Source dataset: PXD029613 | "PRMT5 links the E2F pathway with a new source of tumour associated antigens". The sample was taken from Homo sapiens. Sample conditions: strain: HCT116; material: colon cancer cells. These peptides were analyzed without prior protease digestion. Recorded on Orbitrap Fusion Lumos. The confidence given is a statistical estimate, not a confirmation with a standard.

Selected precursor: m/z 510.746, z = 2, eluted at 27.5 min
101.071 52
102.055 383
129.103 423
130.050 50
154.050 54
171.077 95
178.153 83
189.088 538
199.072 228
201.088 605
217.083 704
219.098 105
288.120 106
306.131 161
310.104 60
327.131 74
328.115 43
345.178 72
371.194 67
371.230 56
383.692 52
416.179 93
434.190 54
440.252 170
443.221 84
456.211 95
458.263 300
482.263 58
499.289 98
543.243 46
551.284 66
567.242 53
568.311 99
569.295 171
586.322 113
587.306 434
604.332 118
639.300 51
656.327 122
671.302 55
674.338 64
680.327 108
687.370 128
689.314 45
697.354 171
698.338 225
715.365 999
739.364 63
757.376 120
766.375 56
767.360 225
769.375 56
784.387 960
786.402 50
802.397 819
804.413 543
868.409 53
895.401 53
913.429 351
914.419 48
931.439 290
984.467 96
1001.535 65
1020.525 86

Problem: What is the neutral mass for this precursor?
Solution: Mass (neutral) 1019.477 Da, computed as (m/z − 1.00728) × 2.

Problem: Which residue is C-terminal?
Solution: Alanine (A)

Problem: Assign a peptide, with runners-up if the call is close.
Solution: SEKLEQSEA (secure, 99%)

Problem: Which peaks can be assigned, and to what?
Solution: 219.098 is y2 +EA | 306.131 is y3 +S | 434.190 is y4 +Q | 804.413 is y7 +KLE | 217.083 is b2 +SE | 345.178 is b3 +K | 458.263 is b4 +L | 587.306 is b5 +E | 715.365 is b6 +Q | 802.397 is b7 +S | 931.439 is b8 +E | 201.088 is y2-H2O | 288.120 is y3-H2O | 416.179 is y4-H2O | 786.402 is y7-H2O | 199.072 is b2-H2O | 440.252 is b4-H2O | 569.295 is b5-H2O | 697.354 is b6-H2O | 698.338 is b6-NH3 | 784.387 is b7-H2O | 913.429 is b8-H2O | 914.419 is b8-NH3 | 189.088 is a2 | 687.370 is a6 | 371.194 is internal LEQ | 371.230 is internal EKL | 499.289 is internal KLEQ | 101.071 is imm(Q) | 102.055 is imm(E)

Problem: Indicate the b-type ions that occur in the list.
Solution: b2, b3, b4, b5, b6, b7 and b8.

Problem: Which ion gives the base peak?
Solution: The ion b6 accounts for m/z 715.365: the first 6 residues (SEKLEQ), charge 1+.

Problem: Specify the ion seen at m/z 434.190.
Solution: It is y4 at m/z 434.190: the last 4 residues (QSEA), charge 1+.